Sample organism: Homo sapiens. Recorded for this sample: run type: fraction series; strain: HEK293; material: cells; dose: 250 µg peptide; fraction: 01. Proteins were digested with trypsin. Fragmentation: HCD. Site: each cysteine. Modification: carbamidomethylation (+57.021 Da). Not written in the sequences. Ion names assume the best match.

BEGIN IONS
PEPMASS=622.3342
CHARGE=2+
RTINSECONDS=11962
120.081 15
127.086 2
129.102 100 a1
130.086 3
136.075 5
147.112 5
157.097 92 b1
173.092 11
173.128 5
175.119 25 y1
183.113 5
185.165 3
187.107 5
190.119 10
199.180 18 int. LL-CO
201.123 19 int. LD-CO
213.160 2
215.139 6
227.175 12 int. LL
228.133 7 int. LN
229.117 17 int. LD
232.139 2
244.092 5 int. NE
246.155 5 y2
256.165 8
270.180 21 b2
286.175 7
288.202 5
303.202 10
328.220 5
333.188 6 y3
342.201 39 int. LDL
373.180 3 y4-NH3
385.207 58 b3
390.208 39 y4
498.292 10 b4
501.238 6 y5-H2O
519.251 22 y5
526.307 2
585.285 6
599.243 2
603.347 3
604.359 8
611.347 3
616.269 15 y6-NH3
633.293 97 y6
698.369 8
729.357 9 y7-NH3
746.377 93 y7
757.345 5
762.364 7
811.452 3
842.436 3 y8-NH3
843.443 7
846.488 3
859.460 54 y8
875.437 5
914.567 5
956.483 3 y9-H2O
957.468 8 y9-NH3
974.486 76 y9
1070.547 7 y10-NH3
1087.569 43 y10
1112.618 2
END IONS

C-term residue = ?
Residue: arginine (R).

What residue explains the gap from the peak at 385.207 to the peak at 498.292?
Here the gap is 113.085, a match for leucine or isoleucine (L/I) with its residue mass of 113.084.

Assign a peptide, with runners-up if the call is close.
1. (carb)-ILDLLNEGSAR, probability 99%